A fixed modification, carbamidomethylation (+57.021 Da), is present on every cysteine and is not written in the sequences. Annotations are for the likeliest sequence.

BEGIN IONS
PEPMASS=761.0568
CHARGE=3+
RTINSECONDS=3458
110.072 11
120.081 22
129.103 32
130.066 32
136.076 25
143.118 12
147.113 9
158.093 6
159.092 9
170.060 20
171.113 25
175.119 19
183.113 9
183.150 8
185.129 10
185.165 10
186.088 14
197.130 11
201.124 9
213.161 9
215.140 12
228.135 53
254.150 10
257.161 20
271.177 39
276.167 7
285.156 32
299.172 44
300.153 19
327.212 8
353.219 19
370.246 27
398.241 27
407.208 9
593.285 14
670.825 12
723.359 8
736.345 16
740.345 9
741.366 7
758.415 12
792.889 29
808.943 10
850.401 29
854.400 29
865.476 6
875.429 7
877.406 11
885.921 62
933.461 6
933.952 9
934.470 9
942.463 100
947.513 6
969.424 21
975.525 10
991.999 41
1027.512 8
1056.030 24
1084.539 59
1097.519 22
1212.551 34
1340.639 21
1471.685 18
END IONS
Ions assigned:
175.119  y1
276.167  y2
407.208  y3
593.285  y4
854.400  y6
969.424  y7
1097.519  y8
1212.551  y9
1340.639  y10
670.825  y10++
1471.685  y11
736.345  y11++
792.889  y12++
850.401  y13++
885.921  y14++
942.463  y15++
991.999  y16++
1027.512  y17++
1056.030  y18++
1084.539  y19++
723.359  y19+++
171.113  b2
228.135  b3
299.172  b4
398.241  b5
158.093  y1-NH3
877.406  y14-NH3++
933.461  y15-H2O++
933.952  y15-NH3++
143.118  a2
271.177  a4
370.246  a5
185.129  internal-LA
185.165  internal-VL-CO
186.088  internal-GGA
213.161  internal-VL
285.156  internal-GGAV
120.081  imm(F)
159.092  imm(W)
Peptide candidates:
#1 LGGAVLADIMKDKDNFWMTR, probability 99%
Modifications: none
Theoretical neutral mass: 2280.1395 Da
Precursor mass error: +4.0 ppm
Explained intensity: 74%
Backbone bonds with an ion: 18 of 19
Protein: Actin-related protein 2 (ACTR2, P61160)
Protein positions: 356-375
Taxon: Homo sapiens
Neutral mass: 2280.149 Da
Order taken from the database: N15-F16

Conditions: The sample is from Homo sapiens. Ion dissociation was performed by HCD.